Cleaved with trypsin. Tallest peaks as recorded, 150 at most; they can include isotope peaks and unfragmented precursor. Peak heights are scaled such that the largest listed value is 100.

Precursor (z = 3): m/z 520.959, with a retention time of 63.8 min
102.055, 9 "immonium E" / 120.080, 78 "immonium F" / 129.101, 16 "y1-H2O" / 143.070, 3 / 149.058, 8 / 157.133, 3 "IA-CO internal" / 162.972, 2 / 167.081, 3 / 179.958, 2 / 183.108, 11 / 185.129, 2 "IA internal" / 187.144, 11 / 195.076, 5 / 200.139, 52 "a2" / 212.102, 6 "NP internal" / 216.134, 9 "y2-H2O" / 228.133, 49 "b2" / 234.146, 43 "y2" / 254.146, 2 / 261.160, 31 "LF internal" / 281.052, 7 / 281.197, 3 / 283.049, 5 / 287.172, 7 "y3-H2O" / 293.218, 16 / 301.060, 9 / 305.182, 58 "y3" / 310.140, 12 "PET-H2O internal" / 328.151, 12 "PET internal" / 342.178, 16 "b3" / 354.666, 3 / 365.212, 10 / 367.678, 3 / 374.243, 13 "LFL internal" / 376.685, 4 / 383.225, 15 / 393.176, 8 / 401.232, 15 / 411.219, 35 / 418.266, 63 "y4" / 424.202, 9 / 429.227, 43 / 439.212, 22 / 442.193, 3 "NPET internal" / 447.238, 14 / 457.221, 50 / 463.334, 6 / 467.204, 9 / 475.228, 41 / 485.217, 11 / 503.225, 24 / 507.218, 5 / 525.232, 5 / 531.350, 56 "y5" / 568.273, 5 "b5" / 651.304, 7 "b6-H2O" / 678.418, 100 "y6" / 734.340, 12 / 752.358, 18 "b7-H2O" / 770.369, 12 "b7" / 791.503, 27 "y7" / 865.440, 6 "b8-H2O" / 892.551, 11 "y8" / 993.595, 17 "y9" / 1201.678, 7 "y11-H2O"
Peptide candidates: {"NLNPETTLFLIASK": "99%"}
PTMs: none | Elemental formula: C71H117N17O22 | Measured neutral mass: 1559.855 Da